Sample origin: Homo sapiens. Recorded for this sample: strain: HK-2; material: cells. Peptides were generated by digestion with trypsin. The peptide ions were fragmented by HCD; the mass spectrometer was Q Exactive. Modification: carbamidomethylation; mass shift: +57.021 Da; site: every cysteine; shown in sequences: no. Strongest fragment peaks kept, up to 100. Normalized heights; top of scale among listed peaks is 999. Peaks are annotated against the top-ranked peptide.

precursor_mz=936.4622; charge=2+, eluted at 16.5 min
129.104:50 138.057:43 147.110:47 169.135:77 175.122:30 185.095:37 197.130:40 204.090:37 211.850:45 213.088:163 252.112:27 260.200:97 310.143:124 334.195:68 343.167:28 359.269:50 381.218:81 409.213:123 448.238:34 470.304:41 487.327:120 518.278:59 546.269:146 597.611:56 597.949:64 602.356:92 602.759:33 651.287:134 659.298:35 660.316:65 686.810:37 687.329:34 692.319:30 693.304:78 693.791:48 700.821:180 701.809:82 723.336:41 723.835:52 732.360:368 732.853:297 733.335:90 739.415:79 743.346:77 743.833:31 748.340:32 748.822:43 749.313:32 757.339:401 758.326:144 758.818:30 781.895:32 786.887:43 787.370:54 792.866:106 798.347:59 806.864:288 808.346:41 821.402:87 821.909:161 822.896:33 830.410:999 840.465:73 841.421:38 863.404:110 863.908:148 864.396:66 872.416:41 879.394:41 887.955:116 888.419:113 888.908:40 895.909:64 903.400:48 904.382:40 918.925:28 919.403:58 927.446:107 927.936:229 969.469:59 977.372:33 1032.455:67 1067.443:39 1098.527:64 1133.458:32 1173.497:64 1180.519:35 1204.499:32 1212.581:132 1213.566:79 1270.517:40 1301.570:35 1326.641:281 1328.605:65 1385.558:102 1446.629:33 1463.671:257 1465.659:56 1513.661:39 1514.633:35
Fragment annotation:
147.110 y(1)+ +K
260.200 y(2)+ +L
359.269 y(3)+ +V
487.327 y(4)+ +Q
602.356 y(5)+ +D
739.415 y(6)+ +H
840.465 y(7)+ +T
1098.527 y(9)+ +EE
1212.581 y(10)+ +N
1326.641 y(11)+ +N
1463.671 y(12)+ +H
732.360 y(12)++
781.895 y(13)++ +V
830.410 y(14)++ +P
213.088 b(2)+ +PD
310.143 b(3)+ +P
409.213 b(4)+ +V
546.269 b(5)+ +H
660.316 b(6)+ +N
903.400 b(8)+ +NE
1032.455 b(9)+ +E
1385.558 b(12)+ +THD
693.304 b(12)++
1513.661 b(13)+ +Q
806.864 b(14)++ +V
863.404 b(15)++ +L
129.104 y(1)-H2O+
470.304 y(4)-NH3+
723.336 y(12)-H2O++
723.835 y(12)-NH3++
821.402 y(14)-H2O++
821.909 y(14)-NH3++
757.339 b(7)-NH3+
748.822 b(13)-NH3++
798.347 b(14)-NH3++
185.095 a(2)+
381.218 a(4)+
518.278 a(5)+
927.446 prec-H2O++
927.936 prec-NH3++
169.135 internal PV-CO
197.130 internal PV
252.112 internal HN
343.167 internal DQV
863.908 b(15)++ 13C
Top hit: PDPVHNNEETHDQVLK
Estimated confidence: confident, 99%
Calculated monoisotopic mass: 1870.8810 Da; Error: +15.4 ppm; Matched intensity: 64%; Backbone bonds with an ion: 14 of 15; Protein match: Large ribosomal subunit protein mL42 (MRPL42, Q9Y6G3); Location: 78-93; Protein's organism: Homo sapiens; Precursor neutral mass: 1870.910 Da